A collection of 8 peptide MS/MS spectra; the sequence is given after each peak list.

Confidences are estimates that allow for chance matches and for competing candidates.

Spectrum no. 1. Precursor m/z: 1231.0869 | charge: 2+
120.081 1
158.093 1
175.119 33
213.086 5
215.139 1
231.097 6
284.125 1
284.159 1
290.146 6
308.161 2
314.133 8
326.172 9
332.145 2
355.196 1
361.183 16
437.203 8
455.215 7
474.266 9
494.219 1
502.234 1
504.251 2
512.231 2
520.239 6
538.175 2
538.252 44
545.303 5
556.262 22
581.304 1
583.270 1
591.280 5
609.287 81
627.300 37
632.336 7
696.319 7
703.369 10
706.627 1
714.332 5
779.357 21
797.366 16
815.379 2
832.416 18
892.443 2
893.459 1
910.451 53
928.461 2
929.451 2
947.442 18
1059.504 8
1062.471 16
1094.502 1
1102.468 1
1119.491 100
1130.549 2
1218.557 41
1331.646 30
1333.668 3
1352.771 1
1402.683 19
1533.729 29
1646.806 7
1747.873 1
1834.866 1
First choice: (-17.03)-QLTETASTLMALVGDDEASALADR
Confidence: confident
Not ruled out: none
Calculated monoisotopic mass: 2460.1690 Da
Matched intensity: 92%
Bond coverage: 21 of 23
Assigned peaks:
158.093  y1-NH3
175.119  y1
213.086  internal TE-H2O
215.139  internal LT
231.097  internal TE
290.146  y2
308.161  b3-H2O
314.133  internal TET-H2O
326.172  b3
332.145  internal TET
361.183  y3
437.203  b4-H2O
455.215  b4
474.266  y4
538.252  b5-H2O
545.303  y5
556.262  b5
609.287  b6-H2O
627.300  b6
632.336  y6
696.319  b7-H2O
703.369  y7
714.332  b7
797.366  b8-H2O
815.379  b8
832.416  y8
910.451  b9-H2O
928.461  b9
947.442  y9
1059.504  b10
1062.471  y10
1102.468  y11-NH3
1119.491  y11
1130.549  b11
1218.557  y12
1331.646  y13
1402.683  y14
1533.729  y15
1646.806  y16

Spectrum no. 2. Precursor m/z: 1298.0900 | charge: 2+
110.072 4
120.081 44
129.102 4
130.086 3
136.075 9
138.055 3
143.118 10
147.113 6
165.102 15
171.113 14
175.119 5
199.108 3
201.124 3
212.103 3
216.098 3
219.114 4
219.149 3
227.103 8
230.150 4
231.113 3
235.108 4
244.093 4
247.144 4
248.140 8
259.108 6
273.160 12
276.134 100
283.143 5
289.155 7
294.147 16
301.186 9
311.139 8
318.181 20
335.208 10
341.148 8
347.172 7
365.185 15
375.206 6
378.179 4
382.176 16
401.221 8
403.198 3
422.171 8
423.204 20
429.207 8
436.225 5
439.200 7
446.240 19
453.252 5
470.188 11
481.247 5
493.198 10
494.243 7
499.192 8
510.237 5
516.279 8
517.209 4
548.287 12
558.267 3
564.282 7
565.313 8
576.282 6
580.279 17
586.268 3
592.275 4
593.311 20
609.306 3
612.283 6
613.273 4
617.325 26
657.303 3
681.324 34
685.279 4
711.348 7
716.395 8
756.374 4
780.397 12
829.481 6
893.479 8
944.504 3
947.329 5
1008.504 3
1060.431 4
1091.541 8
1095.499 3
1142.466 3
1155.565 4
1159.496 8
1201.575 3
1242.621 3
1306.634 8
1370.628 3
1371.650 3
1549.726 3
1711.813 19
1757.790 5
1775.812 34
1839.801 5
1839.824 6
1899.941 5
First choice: AVFQFYPENESQM(+15.99)DLVTSQAM(+15.99)K
Confidence: confident
Not ruled out: none
Calculated monoisotopic mass: 2594.1669 Da
Matched intensity: 51%
Bond coverage: 14 of 21
Taxon: Spodoptera frugiperda
Assigned peaks:
120.081  F immonium
129.102  y1-H2O
130.086  y1-NH3
136.075  Y immonium
143.118  a2
147.113  y1
171.113  b2
230.150  y2-CH4SO
294.147  y2
301.186  y3-CH4SO
318.181  b3
341.148  internal PEN
347.172  y3-H2O
365.185  y3
375.206  internal VFQ
423.204  internal FQF
439.200  internal QFY
446.240  b4
470.188  internal PENE
516.279  y5-CH4SO
565.313  a5
576.282  b5-NH3
580.279  y5
586.268  internal FQFY
593.311  b5
617.325  y6-CH4SO
681.324  y6
685.279  internal PENESQ
716.395  y7-CH4SO
756.374  b6
780.397  y7
829.481  y8-CH4SO
893.479  y8
944.504  y9-CH4SO
1008.504  y9
1091.541  y10-CH4SO
1306.634  y12-CH4SO
1370.628  y12
1549.726  y14-CH4SO
1775.812  y16-CH4SO
1839.801  y16

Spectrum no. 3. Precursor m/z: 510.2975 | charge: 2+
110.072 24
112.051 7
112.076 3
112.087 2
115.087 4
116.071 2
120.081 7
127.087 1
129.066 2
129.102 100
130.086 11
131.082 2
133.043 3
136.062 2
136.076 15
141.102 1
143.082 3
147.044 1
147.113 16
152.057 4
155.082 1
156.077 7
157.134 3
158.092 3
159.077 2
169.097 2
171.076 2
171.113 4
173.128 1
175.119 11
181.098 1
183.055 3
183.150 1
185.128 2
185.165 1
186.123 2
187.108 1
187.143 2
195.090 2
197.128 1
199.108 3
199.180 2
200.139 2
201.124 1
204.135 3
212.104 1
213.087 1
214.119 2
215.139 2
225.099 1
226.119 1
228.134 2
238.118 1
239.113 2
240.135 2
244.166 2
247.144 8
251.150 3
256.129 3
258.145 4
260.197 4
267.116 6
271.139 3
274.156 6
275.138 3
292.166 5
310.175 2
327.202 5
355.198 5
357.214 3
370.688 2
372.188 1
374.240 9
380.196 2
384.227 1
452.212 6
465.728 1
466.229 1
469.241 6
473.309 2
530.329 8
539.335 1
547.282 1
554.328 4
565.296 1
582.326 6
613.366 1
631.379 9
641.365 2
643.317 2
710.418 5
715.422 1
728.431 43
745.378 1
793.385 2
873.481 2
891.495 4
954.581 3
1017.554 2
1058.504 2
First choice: KYPTGVNLK
Confidence: confident
Not ruled out: none
Calculated monoisotopic mass: 1018.5811 Da
Matched intensity: 59%
Bond coverage: 8 of 8
Taxon: Spodoptera frugiperda
Assigned peaks:
129.102  y1-H2O
130.086  y1-NH3
136.076  Y immonium
147.113  y1
238.118  internal PTG-H2O
240.135  internal TGV-H2O
256.129  internal PTG
258.145  internal TGV
260.197  y2
271.139  internal GVN
274.156  b2-H2O
275.138  b2-NH3
292.166  b2
327.202  internal VNL
355.198  internal PTGV
357.214  y3-NH3
372.188  b3-NH3
374.240  y3
384.227  internal GVNL
469.241  internal PTGVN
473.309  y4
530.329  y5
582.326  internal PTGVNL
613.366  y6-H2O
631.379  y6
710.418  y7-H2O
728.431  y7
873.481  b8
891.495  y8

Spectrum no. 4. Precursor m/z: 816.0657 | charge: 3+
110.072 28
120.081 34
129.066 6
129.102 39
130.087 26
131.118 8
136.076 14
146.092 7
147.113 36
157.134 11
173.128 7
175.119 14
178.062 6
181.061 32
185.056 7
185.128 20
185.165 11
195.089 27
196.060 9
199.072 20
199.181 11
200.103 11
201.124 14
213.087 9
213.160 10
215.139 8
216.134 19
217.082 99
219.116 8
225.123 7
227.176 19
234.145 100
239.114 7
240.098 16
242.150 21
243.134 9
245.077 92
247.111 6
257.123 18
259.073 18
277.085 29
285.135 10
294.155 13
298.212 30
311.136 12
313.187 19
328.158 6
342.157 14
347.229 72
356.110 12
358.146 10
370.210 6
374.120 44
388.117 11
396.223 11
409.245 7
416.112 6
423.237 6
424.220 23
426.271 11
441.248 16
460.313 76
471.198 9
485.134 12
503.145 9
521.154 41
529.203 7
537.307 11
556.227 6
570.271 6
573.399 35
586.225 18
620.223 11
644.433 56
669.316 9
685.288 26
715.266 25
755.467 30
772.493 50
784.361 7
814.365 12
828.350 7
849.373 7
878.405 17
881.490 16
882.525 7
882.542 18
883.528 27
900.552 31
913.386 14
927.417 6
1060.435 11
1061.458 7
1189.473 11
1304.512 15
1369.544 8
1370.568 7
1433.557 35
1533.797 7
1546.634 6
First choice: DEEM(+15.99)VVGHFEDELQQAILLSK
Confidence: confident
Not ruled out: none
Calculated monoisotopic mass: 2445.1734 Da
Matched intensity: 75%
Bond coverage: 16 of 20
Taxon: Spodoptera frugiperda
Assigned peaks:
110.072  H immonium
120.081  F immonium
129.102  y1-H2O
130.087  y1-NH3
147.113  y1
157.134  internal AI-CO
173.128  internal LS-CO
185.128  internal AI
195.089  internal GH
199.181  internal IL-CO
200.103  internal QA
201.124  internal LS
215.139  internal EL-CO
216.134  y2-H2O
217.082  a2
219.116  internal M(+15.99)V-CO
225.123  internal EL-H2O
227.176  internal IL
234.145  y2
242.150  internal LQ
243.134  internal EL
245.077  b2
247.111  internal M(+15.99)V
257.123  internal QQ
259.073  internal EM(+15.99)-H2O
277.085  internal EM(+15.99)
285.135  internal HF
294.155  internal VGH
298.212  internal AIL
313.187  internal QAI
342.157  internal GHF
347.229  y3
356.110  b3-H2O
370.210  internal LQQ
374.120  b3
426.271  internal QAIL
441.248  internal LQQA
460.313  y4
471.198  internal GHFE
503.145  b4-H2O
521.154  b4
529.203  internal HFED
556.227  b5-CH4SO
573.399  y5
620.223  b5
644.433  y6
755.467  y7-NH3
772.493  y7
849.373  b8-CH4SO
882.542  y8-H2O
883.528  y8-NH3
900.552  y8
1060.435  b9
1189.473  b10
1304.512  b11
1433.557  b12
1546.634  b13

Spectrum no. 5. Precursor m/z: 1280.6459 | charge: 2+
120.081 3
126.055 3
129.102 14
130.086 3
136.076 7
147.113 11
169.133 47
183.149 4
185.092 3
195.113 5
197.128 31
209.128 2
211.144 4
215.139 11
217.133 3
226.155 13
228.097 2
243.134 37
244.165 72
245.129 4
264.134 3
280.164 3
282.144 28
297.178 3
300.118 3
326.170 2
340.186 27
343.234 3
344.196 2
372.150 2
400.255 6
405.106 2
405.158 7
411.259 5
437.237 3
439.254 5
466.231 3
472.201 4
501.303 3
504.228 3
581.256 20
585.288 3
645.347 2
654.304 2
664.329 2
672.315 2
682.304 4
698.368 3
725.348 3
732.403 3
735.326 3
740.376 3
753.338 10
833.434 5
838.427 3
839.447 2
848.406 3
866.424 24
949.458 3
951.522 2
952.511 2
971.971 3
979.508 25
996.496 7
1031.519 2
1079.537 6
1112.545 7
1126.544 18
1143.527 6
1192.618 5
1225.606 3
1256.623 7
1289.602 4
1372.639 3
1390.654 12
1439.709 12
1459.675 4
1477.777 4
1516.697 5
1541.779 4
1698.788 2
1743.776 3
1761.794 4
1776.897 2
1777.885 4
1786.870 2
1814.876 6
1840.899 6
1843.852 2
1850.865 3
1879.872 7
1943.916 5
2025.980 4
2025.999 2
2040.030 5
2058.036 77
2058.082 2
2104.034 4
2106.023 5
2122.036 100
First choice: IEPVPPSPSDTAIIM(+15.99)YTSGSTGVPK
Confidence: confident
Not ruled out: none
Calculated monoisotopic mass: 2559.2778 Da
Matched intensity: 58%
Bond coverage: 14 of 24
Assigned peaks:
129.102  y1-H2O
130.086  y1-NH3
136.076  Y immonium
147.113  y1
215.139  a2
226.155  y2-H2O
243.134  b2
244.165  y2
264.134  internal PPS-H2O
282.144  internal PPS
300.118  internal PSD
326.170  internal EPV
340.186  b3
343.234  y3
400.255  y4
411.259  a4
439.254  b4
466.231  internal PPSPS
472.201  internal PSDTA
501.303  y5
581.256  internal PPSPSD
585.288  internal PSDTAI
833.434  y9
996.496  y10
1079.537  y11-CH4SO
1143.527  y11
1192.618  y12-CH4SO
1256.623  y12
1541.779  y15
1776.897  y18-CH4SO
1840.899  y18
2058.036  y21-CH4SO
2104.034  y21-H2O
2122.036  y21

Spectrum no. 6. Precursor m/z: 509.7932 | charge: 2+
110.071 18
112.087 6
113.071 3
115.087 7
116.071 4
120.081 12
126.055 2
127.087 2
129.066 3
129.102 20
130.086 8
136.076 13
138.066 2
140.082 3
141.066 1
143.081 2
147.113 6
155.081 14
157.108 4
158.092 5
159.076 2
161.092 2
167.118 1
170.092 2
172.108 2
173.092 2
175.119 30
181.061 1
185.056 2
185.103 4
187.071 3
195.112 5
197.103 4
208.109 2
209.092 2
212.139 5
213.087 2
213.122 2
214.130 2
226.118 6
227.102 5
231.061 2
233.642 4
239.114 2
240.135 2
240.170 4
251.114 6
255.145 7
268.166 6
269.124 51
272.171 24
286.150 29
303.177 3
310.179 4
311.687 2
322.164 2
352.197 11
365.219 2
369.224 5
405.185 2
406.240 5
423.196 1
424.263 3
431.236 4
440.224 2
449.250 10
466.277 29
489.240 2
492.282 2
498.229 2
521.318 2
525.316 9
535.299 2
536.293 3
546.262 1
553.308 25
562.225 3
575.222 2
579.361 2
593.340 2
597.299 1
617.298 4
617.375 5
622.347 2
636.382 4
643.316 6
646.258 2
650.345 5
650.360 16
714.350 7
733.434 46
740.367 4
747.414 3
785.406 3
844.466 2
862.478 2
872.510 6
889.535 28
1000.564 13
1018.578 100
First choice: ERPGLPPPR
Confidence: confident
Not ruled out: none
Calculated monoisotopic mass: 1017.5720 Da
Matched intensity: 66%
Bond coverage: 8 of 8
Assigned peaks:
112.087  R-NH3 immonium
127.087  internal PG-CO
155.081  internal PG
157.108  y1-H2O
158.092  y1-NH3
167.118  internal PP-CO
175.119  y1
195.112  internal PP
233.642  y4^2
255.145  y2-NH3
268.166  internal PGL
269.124  b2-NH3
272.171  y2
286.150  b2
310.179  y6-NH3^2
352.197  y3-NH3
365.219  internal PGLP
369.224  y3
423.196  b4-NH3
424.263  internal RPGL
440.224  b4
449.250  y4-NH3
466.277  y4
525.316  a5
535.299  b5-H2O
553.308  b5
579.361  y5
636.382  y6
650.360  b6
733.434  y7
747.414  b7
844.466  b8
872.510  y8-NH3
889.535  y8
1018.578  parent

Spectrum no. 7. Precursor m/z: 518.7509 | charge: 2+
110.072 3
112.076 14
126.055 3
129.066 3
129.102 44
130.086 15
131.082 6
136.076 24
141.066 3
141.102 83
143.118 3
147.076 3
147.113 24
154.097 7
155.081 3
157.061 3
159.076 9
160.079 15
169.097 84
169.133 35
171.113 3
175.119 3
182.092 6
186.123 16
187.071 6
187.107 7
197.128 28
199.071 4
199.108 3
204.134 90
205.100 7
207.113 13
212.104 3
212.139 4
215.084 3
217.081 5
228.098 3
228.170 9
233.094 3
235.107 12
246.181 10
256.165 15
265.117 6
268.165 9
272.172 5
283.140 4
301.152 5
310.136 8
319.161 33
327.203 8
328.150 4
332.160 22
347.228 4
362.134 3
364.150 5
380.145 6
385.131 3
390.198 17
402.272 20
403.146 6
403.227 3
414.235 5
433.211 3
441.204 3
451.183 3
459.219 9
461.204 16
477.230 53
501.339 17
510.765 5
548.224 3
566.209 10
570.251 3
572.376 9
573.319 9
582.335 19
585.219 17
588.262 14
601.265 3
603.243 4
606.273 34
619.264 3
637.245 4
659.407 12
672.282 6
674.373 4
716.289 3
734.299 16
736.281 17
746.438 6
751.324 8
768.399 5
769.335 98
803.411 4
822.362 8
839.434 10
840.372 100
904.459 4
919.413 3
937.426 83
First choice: VPAYESADGK
Confidence: confident
Not ruled out: none
Calculated monoisotopic mass: 1035.4873 Da
Matched intensity: 72%
Bond coverage: 9 of 9
Assigned peaks:
129.102  y1-H2O
130.086  y1-NH3
131.082  internal SA-CO
136.076  Y immonium
141.066  internal SA-H2O
141.102  internal PA-CO
147.113  y1
159.076  internal SA
169.097  internal PA
169.133  a2
186.123  y2-H2O
187.071  internal AD
187.107  y2-NH3
197.128  b2
199.071  internal ES-H2O
204.134  y2
207.113  internal AY-CO
217.081  internal ES
235.107  internal AY
268.165  b3
301.152  y3-H2O
319.161  y3
332.160  internal PAY
362.134  internal YES-H2O
364.150  internal AYE
380.145  internal YES
390.198  y4
403.146  internal ESAD
451.183  internal AYES
459.219  y5-H2O
461.204  internal PAYE
477.230  y5
588.262  y6-H2O
606.273  y6
751.324  y7-H2O
769.335  y7
822.362  y8-H2O
840.372  y8
919.413  y9-H2O
937.426  y9

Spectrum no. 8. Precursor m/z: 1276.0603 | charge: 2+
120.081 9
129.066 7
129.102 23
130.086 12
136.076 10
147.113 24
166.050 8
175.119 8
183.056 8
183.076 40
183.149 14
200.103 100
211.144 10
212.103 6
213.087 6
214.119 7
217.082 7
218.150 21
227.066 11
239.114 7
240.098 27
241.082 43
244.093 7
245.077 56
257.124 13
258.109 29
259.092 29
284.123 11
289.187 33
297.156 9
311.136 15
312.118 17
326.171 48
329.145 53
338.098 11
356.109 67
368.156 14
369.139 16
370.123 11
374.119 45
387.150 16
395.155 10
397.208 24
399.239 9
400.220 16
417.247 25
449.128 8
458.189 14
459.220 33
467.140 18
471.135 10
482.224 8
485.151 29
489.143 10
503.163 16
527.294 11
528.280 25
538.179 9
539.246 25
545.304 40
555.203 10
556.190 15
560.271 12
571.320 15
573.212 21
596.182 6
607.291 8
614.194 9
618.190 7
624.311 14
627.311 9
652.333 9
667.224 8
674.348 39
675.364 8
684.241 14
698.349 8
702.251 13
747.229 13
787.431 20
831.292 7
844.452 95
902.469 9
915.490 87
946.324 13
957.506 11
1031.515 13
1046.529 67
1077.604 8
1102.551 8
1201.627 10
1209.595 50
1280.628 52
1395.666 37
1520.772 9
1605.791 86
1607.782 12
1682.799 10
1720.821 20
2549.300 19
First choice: AQEEDEEDPLDAYMAGLEQQAAK
Confidence: confident
Not ruled out: none
Calculated monoisotopic mass: 2550.1068 Da
Matched intensity: 76%
Bond coverage: 20 of 22
Assigned peaks:
129.066  internal AG
129.102  y1-H2O
130.086  y1-NH3
136.076  Y immonium
147.113  y1
183.076  b2-NH3
183.149  internal PL-CO
200.103  b2
211.144  internal PL
213.087  internal DP
217.082  internal ED-CO
218.150  y2
227.066  internal ED-H2O
240.098  internal QE-H2O
241.082  internal EE-H2O
245.077  internal ED
257.124  internal QQ
258.109  internal QE
259.092  internal EE
289.187  y3
311.136  b3-H2O
312.118  b3-NH3
326.171  internal DPL
329.145  b3
356.109  internal EED-H2O
369.139  internal QEE-H2O
374.119  internal EED
387.150  internal QEE
397.208  internal PLDA
400.220  y4-NH3
417.247  y4
458.189  b4
489.143  internal DEED
503.163  internal EEDE
528.280  y5-NH3
545.304  y5
555.203  b5-H2O
556.190  b5-NH3
560.271  internal PLDAY
573.212  b5
674.348  y6
684.241  b6-H2O
702.251  b6
787.431  y7
831.292  b7
844.452  y8
915.490  y9
946.324  b8
1046.529  y10
1209.595  y11
1280.628  y12
1395.666  y13
1605.791  y15
1720.821  y16

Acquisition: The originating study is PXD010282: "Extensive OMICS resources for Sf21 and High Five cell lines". Species listed for the study: Spodoptera frugiperda and Trichoplusia ni. Proteolytic enzyme: trypsin. The peak lists were processed by MaxQuant, which moves fragments of known charge to their 1+ m/z.